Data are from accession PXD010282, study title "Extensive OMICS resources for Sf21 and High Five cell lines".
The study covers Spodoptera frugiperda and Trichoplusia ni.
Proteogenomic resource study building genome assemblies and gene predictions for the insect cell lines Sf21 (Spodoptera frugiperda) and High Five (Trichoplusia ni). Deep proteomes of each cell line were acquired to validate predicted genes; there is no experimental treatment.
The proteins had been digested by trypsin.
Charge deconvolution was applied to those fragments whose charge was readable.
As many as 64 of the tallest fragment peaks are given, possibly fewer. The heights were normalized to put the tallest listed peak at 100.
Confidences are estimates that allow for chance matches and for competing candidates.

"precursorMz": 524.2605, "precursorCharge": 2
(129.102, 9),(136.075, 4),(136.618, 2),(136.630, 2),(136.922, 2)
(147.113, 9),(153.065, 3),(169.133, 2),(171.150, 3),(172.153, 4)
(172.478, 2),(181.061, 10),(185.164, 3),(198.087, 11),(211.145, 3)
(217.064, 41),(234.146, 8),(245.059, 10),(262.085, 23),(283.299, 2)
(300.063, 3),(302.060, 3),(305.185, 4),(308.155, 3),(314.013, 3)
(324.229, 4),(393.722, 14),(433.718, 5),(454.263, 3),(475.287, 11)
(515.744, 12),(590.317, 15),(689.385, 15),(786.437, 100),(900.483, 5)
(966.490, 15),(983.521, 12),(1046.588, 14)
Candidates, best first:
* M(ox)NPVDGLASK (secure)
Calculated monoisotopic mass: 1046.5066 Da; Error: -0.2 ppm; Explained intensity: 62%; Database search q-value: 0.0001; Order not shown by the fragments: G6-L7
What each peak is: y8 786.437, b2 262.085, y6 590.317, y7 689.385, y8^2+ 393.722, precursor-NH3^2+ 515.744, b2-CH4SO 198.087, y5 475.287, b2-NH3 245.059, y1 147.113, y1-H2O 129.102, y2 234.146, y9 900.483, y3 305.185